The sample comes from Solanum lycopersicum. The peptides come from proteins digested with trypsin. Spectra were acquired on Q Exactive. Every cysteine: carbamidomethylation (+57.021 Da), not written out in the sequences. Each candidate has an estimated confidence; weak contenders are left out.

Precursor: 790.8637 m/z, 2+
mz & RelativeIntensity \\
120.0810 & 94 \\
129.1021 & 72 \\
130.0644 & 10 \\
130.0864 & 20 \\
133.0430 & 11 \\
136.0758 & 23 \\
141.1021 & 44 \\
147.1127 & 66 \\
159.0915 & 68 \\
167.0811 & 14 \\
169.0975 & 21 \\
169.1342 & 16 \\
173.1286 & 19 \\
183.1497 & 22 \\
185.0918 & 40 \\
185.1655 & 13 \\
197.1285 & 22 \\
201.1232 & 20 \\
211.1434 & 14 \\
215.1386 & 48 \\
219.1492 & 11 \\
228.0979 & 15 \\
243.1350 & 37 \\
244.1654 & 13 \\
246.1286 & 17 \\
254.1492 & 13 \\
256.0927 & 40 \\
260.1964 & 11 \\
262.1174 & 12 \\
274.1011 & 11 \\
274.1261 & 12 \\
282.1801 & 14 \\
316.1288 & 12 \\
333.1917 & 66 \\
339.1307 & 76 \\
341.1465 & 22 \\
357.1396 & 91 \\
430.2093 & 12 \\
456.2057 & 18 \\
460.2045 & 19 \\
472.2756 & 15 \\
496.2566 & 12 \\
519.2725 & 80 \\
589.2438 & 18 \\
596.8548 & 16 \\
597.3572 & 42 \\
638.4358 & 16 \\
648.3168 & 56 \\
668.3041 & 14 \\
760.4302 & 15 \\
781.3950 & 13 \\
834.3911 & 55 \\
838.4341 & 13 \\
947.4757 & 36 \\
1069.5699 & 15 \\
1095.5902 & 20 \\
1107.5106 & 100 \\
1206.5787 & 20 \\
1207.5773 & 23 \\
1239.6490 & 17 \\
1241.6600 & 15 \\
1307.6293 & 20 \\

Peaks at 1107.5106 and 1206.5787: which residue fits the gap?
Measured gap 99.0681 versus residue mass 99.0684: a match to valine (V).

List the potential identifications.
DGTTVCLWEWWK
Conf.: confident, 99%

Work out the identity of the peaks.
y1-H2O at 129.10, y1-NH3 at 130.09, C(cam) immonium at 133.04, y1 at 147.11, W immonium at 159.09, TV-CO internal at 173.13, TV internal at 201.12, b3-H2O at 256.09, b3 at 274.10, WE internal at 316.13, y2 at 333.19, b4-H2O at 357.14, b5-H2O at 456.21, CLW internal at 460.20, y3 at 519.27, CLWE internal at 589.24, y4 at 648.32, y5 at 834.39, y6 at 947.48, y7 at 1107.51, y8 at 1206.58, y8 isotope at 1207.58, y9 at 1307.63

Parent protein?
Uncharacterized protein (LOC101055530, A0A3Q7EB31), residues 300 to 311 (other genes whose proteins hold it: 1).

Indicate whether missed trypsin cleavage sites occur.
None.

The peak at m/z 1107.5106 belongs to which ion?
That peak, m/z 1107.5106, is y7: the last 7 residues (CLWEWWK), charge 1+.

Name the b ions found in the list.
b3.